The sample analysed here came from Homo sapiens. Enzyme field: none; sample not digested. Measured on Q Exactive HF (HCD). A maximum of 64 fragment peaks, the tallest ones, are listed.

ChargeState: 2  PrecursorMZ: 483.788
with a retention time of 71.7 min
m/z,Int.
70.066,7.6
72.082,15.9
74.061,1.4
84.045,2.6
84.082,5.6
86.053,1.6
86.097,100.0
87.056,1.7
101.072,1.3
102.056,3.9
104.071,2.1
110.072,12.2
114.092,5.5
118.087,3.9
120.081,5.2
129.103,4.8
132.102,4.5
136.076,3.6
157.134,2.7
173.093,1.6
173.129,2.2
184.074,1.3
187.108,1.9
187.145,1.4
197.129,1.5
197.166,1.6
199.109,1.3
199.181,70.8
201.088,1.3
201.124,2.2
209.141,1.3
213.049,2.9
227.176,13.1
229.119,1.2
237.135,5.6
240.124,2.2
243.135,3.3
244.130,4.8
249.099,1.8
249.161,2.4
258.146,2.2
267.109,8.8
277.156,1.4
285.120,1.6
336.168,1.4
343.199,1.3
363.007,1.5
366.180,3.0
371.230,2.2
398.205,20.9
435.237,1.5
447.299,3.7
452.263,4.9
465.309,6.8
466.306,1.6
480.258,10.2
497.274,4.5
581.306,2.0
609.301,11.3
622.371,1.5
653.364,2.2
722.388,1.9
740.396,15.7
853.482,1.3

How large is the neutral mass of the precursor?
965.561 Da [(m/z − 1.00728) × 2].

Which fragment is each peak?
132.10 -> y1 +I, 398.21 -> y3 +HE, 497.27 -> y4 +V, 653.36 -> y6 +GV, 740.40 -> y7 +S, 853.48 -> y8 +I, 227.18 -> b2 +LI, 371.23 -> b4 +SG, 114.09 -> y1-H2O, 243.14 -> y2-H2O, 722.39 -> y7-H2O, 199.18 -> a2, 173.13 -> internal IS-CO, 201.12 -> internal IS, 209.14 -> internal VH-CO, 237.14 -> internal VH, 244.13 -> internal SGV, 249.10 -> internal HE-H2O, 258.15 -> internal ISG, 267.11 -> internal HE, 343.20 -> internal SGVV, 366.18 -> internal VHE, 72.08 -> V immonium, 84.05 -> E-H2O immonium, 86.10 -> L/I immonium, 102.06 -> E immonium, 110.07 -> H immonium

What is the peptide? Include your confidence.
LISGVVHEI
Chance of being right: 99%
Alternative assignments: none

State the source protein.
Membrane-bound transcription factor site-2 protease (MBTPS2, O43462), residues 165 to 173.